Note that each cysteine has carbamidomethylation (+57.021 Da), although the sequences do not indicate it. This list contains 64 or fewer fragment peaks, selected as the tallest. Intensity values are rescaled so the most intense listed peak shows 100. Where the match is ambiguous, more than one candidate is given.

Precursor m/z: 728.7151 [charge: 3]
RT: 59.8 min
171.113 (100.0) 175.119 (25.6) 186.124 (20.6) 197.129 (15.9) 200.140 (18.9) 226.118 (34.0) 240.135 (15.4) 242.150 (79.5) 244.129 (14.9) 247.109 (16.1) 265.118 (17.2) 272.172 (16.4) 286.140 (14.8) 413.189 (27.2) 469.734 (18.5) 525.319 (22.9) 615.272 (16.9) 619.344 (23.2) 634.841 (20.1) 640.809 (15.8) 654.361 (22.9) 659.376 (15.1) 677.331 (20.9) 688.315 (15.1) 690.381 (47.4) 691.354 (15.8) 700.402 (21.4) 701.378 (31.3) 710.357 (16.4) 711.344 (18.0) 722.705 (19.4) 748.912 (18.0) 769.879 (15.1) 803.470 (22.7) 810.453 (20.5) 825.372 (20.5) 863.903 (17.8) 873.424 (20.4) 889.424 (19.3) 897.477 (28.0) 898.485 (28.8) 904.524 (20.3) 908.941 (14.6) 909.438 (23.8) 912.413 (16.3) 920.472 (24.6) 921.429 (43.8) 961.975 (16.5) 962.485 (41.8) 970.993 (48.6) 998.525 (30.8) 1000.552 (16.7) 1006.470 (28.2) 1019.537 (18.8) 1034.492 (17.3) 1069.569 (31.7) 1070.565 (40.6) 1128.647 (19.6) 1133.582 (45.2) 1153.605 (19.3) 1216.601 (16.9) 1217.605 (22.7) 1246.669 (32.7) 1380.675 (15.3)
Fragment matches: 619.344 y5; 690.381 y6; 803.470 y7; 904.524 y8; 1019.537 y9; 1133.582 y10; 1246.669 y11; 748.912 y13++; 920.472 y16++; 970.993 y17++; 244.129 b2; 688.315 b6; 825.372 b7; 413.189 b7++; 469.734 b8++; 640.809 b11++; 962.485 y17-NH3++; 226.118 b2-H2O; 921.429 b8-NH3; 722.705 precursor-H2O+++
Candidate peptides: {"DKTDEVHLLNDTLASEQKK": 0.99}
Theoretical neutral mass: 2183.1070 Da | Precursor error: +7.5 ppm | Bond coverage: 11 of 18 | Source protein: A-kinase anchor protein 9 (AKAP9, Q99996) | Precursor neutral mass: 2183.123 Da | Stretches of unproven order: D1-K2, D4-V6, S15-K19

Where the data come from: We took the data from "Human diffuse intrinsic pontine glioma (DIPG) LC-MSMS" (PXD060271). Sample from Homo sapiens. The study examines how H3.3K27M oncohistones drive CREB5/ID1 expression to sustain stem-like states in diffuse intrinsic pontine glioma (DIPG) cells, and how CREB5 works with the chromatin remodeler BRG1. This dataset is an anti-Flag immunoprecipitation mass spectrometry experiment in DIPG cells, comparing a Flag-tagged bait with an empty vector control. The sample: material: cells; extract: anti-Flag immunoprecipitation. Cleaved with trypsin. MS2 spectra: HCD, acquired on Q Exactive HF.